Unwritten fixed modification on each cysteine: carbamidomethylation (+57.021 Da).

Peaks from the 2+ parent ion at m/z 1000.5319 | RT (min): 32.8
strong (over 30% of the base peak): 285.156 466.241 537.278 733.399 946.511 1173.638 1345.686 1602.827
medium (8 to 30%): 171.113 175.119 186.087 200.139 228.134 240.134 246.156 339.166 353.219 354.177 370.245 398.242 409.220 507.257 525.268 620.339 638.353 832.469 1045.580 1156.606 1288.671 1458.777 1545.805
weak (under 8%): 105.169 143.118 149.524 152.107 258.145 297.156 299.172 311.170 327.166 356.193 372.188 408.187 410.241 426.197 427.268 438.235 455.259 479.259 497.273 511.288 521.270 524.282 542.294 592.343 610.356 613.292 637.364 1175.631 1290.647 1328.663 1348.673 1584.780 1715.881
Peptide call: VANLGSLGDQVNVK[Crotonyl]AGYAR (confidence 99%)
PTMs: crotonylation on K14 | Molecular formula: C87H142N26O28 | Monoisotopic mass: 1999.0487 Da | Error: +0.3 ppm | Share of listed intensity explained: 85% | Precursor neutral mass: 1999.049 Da | Residues whose order the peaks leave open: V1-A2
Matched peaks:
ion	m/z
a2	143.118
b2	171.113
y1	175.119
int(AN)	186.087
int(NL-CO)	200.139
int(NL)	228.134
int(LGS-H2O)	240.134
y2	246.156
int(LGS)	258.145
b3	285.156
int(ANL)	299.172
int(ANLG)	356.193
a4	370.245
int(NLGS)	372.188
b4	398.242
y3	409.220
int(NVK[Crotonyl])	410.241
a5	427.268
b5-NH3	438.235
b5	455.259
y4	466.241
b6-H2O	524.282
b6-NH3	525.268
y5	537.278
b6	542.294
b7-H2O	637.364
b7-NH3	638.353
y6	733.399
y7	832.469
y8	946.511
y9	1045.580
y10-NH3	1156.606
y10	1173.638
y11	1288.671
y12-NH3	1328.663
y12	1345.686
y13	1458.777
y14	1545.805
y15	1602.827

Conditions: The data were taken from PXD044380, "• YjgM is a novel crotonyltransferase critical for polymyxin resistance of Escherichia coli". The material is from Escherichia coli. Conditions of this sample: material: whole-cell protein; genotype: wild type; extract: crotonyl-lysine peptide enrichment. enzyme=trypsin. Measured on Q Exactive (HCD).